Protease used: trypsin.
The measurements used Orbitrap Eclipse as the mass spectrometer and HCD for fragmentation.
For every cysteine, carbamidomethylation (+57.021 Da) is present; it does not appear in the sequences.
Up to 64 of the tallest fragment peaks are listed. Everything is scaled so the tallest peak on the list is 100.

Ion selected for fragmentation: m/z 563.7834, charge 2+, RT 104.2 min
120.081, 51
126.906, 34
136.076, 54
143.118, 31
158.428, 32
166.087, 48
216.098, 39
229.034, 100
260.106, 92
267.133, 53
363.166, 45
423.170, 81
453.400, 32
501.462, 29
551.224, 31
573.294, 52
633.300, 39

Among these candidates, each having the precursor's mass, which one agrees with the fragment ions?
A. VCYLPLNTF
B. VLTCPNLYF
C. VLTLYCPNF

A, i.e. VCYLPLNTF.

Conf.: very strong
What each peak is:
m/z 166.09: y1
m/z 267.13: y2
m/z 260.11: b2
m/z 423.17: b3
m/z 633.30: b5
m/z 363.17: y3-H2O
m/z 573.29: y5-H2O
m/z 216.10: NT internal
m/z 120.08: imm. F
m/z 136.08: imm. Y